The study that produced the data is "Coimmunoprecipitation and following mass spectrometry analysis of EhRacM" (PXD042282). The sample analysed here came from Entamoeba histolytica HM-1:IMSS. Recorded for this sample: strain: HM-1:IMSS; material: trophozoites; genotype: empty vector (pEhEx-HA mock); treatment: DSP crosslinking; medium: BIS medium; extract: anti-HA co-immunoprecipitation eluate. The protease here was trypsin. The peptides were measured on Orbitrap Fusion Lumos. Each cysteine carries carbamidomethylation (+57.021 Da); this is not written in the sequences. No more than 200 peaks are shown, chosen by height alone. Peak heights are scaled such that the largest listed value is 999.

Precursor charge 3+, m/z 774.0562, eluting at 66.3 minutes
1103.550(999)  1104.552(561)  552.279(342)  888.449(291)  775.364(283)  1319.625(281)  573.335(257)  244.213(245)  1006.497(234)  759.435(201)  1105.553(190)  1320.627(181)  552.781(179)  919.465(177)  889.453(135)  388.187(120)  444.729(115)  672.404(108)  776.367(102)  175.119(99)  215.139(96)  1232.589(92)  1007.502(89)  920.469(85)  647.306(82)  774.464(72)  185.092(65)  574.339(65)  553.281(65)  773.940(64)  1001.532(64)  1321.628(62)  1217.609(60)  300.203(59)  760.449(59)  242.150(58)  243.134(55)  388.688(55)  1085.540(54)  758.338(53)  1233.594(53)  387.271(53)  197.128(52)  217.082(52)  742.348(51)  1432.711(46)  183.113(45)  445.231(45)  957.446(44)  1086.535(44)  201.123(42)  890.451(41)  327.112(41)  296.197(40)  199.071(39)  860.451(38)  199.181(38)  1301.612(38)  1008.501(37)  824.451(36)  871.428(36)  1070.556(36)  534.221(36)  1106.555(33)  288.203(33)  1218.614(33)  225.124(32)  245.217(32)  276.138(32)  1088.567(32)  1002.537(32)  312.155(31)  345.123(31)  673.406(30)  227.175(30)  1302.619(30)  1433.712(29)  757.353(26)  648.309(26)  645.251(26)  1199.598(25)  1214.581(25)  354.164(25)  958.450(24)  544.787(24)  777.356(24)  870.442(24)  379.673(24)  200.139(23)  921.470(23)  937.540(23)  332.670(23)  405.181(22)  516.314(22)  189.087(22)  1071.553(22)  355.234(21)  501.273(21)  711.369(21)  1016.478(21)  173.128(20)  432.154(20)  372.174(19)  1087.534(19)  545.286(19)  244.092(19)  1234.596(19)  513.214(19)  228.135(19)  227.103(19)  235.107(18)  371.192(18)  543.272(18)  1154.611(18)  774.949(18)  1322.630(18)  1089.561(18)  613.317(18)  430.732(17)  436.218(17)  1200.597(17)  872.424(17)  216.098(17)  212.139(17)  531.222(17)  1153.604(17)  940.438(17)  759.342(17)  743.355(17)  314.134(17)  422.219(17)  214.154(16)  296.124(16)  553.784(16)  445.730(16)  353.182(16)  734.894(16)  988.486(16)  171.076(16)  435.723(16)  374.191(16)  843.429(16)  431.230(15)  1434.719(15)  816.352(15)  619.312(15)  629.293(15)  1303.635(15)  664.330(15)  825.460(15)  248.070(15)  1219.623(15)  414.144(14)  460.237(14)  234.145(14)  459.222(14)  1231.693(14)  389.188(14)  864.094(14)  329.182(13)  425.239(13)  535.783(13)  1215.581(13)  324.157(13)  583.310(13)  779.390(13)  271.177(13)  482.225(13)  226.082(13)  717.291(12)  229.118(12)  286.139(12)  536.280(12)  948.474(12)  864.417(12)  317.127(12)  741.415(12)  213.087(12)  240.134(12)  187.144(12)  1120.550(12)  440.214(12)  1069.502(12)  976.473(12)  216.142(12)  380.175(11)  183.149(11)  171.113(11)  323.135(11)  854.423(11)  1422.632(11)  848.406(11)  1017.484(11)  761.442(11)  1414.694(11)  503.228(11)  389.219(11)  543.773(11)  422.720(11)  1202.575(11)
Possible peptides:
1) M(+15.99)KEELQLLSEPSCSVGEVIR (0.99)
Calculated monoisotopic mass: 2319.1450 Da
Error: +0.7 ppm
Matched intensity: 80%
Observed mass: 2319.147 Da
Residues whose order the peaks leave open: M1-K2
Fragment annotation:
| m/z | ion |
|---|---|
| 173.128 | int(LS-CO) |
| 175.119 | y1 |
| 183.113 | int(LS-H2O) |
| 185.092 | int(PS) |
| 189.087 | int(SE-CO) |
| 199.071 | int(SE-H2O) |
| 199.181 | int(LL-CO) |
| 201.123 | int(LS) |
| 212.139 | b2-CH4SO |
| 214.154 | int(LQ-CO) |
| 215.139 | int(EL-CO) |
| 216.142 | int(EL-CO)+i |
| 217.082 | int(SE) |
| 225.124 | int(EL-H2O) |
| 227.103 | int(EP) |
| 227.175 | int(LL) |
| 229.118 | int(EV) |
| 242.150 | int(LQ) |
| 243.134 | int(EL) |
| 248.070 | int(SC) |
| 271.177 | y2-NH3 |
| 276.138 | b2 |
| 286.139 | int(VGE) |
| 288.203 | y2 |
| 296.124 | int(SEP-H2O) |
| 314.134 | int(SEP) |
| 324.157 | b5²⁺ |
| 327.112 | int(PSC-H2O) |
| 345.123 | int(PSC) |
| 353.182 | int(ELQ-H2O) |
| 354.164 | int(EEL-H2O) |
| 355.234 | int(LQL) |
| 371.192 | int(ELQ) |
| 372.174 | int(EEL) |
| 379.673 | b6-NH3²⁺ |
| 380.175 | b6-NH3²⁺+i |
| 387.271 | y3 |
| 388.187 | b6²⁺ |
| 388.688 | b6²⁺+i |
| 389.188 | b6²⁺+2i |
| 405.181 | b3 |
| 432.154 | int(PSCS) |
| 435.723 | b7-H2O²⁺ |
| 436.218 | b7-NH3²⁺ |
| 444.729 | b7²⁺ |
| 445.231 | b7²⁺+i |
| 445.730 | b7²⁺+2i |
| 460.237 | y8²⁺ |
| 501.273 | b8²⁺ |
| 516.314 | y4 |
| 531.222 | int(PSCSV) |
| 534.221 | b4 |
| 535.783 | b9-H2O²⁺ |
| 536.280 | b9-H2O²⁺+i |
| 543.272 | y10-H2O²⁺ |
| 543.773 | y10-H2O²⁺+i |
| 544.787 | b9²⁺ |
| 545.286 | b9²⁺+i |
| 552.279 | y10²⁺ |
| 552.781 | y10²⁺+i |
| 553.281 | y10²⁺+2i |
| 553.784 | y10²⁺+3i |
| 573.335 | y5 |
| 574.339 | y5+i |
| 583.310 | b5-CH4SO |
| 619.312 | a5 |
| 629.293 | b5-H2O |
| 647.306 | b5 |
| 648.309 | b5+i |
| 672.404 | y6 |
| 673.406 | y6+i |
| 711.369 | b6-CH4SO |
| 757.353 | b6-H2O |
| 758.338 | b6-NH3 |
| 759.342 | b6-NH3+i |
| 759.435 | y7 |
| 824.451 | b7-CH4SO |
| 825.460 | b7-CH4SO+i |
| 860.451 | a7 |
| 870.442 | b7-H2O |
| 871.428 | b7-NH3 |
| 872.424 | b7-NH3+i |
| 888.449 | b7 |
| 889.453 | b7+i |
| 890.451 | b7+2i |
| 919.465 | y8 |
| 920.469 | y8+i |
| 921.470 | y8+2i |
| 937.540 | b8-CH4SO |
| 988.486 | y9-H2O |
| 1001.532 | b8 |
| 1002.537 | b8+i |
| 1006.497 | y9 |
| 1007.502 | y9+i |
| 1008.501 | y9+2i |
| 1070.556 | b9-H2O |
| 1071.553 | b9-H2O+i |
| 1085.540 | y10-H2O |
| 1086.535 | y10-H2O+i |
| 1087.534 | y10-H2O+2i |
| 1088.567 | b9 |
| 1089.561 | b9+i |
| 1103.550 | y10 |
| 1104.552 | y10+i |
| 1105.553 | y10+2i |
| 1106.555 | y10+3i |
| 1153.604 | b10-CH4SO |
| 1154.611 | b10-CH4SO+i |
| 1199.598 | b10-H2O |
| 1200.597 | b10-H2O+i |
| 1214.581 | y11-H2O |
| 1215.581 | y11-H2O+i |
| 1217.609 | b10 |
| 1218.614 | b10+i |
| 1219.623 | b10+2i |
| 1232.589 | y11 |
| 1233.594 | y11+i |
| 1234.596 | y11+2i |
| 1301.612 | y12-H2O |
| 1302.619 | y12-H2O+i |
| 1319.625 | y12 |
| 1320.627 | y12+i |
| 1321.628 | y12+2i |
| 1322.630 | y12+3i |
| 1414.694 | y13-H2O |
| 1432.711 | y13 |
| 1433.712 | y13+i |
| 1434.719 | y13+2i |